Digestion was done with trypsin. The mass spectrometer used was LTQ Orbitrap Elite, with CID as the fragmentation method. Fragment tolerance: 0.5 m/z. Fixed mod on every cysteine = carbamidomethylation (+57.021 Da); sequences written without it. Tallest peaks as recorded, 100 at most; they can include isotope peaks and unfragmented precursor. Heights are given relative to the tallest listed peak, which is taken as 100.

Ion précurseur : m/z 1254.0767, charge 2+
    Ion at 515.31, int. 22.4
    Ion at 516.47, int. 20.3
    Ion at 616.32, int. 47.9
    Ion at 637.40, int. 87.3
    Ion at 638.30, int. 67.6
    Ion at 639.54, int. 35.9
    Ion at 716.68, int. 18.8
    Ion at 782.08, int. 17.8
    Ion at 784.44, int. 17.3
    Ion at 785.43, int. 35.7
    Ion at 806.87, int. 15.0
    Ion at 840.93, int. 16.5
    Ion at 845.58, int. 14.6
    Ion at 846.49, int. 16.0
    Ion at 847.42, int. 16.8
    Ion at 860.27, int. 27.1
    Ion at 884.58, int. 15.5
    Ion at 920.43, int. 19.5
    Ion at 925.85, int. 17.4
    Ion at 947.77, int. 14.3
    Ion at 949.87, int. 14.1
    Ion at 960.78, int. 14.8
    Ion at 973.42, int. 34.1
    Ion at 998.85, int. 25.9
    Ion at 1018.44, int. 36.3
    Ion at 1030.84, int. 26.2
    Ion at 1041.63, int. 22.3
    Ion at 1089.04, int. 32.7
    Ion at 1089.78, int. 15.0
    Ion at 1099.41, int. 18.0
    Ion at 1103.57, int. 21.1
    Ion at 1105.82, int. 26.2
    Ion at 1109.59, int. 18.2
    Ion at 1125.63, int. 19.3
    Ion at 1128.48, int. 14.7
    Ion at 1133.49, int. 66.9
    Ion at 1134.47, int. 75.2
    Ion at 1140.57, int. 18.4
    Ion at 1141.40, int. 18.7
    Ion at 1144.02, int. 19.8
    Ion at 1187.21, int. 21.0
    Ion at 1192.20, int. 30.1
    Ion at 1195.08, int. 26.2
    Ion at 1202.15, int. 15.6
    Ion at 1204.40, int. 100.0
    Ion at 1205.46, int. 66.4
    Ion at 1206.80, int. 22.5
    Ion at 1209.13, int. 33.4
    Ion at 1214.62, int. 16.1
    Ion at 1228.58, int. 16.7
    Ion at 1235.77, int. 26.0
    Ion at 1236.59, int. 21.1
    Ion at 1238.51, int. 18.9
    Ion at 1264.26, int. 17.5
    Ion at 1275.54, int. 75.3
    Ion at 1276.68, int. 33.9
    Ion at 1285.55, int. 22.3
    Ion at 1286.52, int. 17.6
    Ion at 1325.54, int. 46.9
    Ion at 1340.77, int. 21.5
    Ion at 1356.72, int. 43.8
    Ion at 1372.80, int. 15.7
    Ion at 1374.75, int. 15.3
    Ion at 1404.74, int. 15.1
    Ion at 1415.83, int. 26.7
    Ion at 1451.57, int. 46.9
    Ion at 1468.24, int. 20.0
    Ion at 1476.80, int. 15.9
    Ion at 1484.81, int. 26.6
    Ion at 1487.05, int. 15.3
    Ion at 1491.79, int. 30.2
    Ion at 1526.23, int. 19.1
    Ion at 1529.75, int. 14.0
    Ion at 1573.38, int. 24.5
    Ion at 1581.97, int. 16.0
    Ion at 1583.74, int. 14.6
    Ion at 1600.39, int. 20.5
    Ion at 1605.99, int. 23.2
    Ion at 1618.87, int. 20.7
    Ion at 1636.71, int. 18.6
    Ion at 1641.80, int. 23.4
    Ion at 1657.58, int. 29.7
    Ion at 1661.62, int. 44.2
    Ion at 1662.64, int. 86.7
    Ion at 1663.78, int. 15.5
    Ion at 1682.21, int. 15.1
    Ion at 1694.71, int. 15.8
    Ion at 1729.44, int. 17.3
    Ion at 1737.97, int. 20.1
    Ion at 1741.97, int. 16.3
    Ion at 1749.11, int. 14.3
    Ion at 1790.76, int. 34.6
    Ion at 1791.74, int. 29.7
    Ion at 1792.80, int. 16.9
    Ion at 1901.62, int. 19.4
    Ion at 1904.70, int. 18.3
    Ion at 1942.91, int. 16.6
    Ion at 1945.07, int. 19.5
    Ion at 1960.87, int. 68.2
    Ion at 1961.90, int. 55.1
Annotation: 616.32 (y4), 846.49 (b8), 860.27 (y6), 973.42 (y7), 1018.44 (b10), 1133.49 (y8), 1204.40 (y9), 1205.46 (y9 M+1), 1214.62 (b12-H2O), 1275.54 (y10), 1276.68 (y10 M+1), 1285.55 (b13-H2O), 1286.52 (b13-H2O M+1), 1374.75 (b14), 1661.62 (y14), 1790.76 (y15), 1791.74 (y15 M+1), 1960.87 (y17), 1961.90 (y17 M+1)
Candidate: YQGVVGLEGDTLAACLEDYFMR
ID confidence: very high, 99%
Other candidates: none close
PTMs: only the fixed ones
Precursor error: -4.8 ppm
Explained intensity: 29%
Cleavages seen: 10 of 21
Neutral mass: 2506.139 Da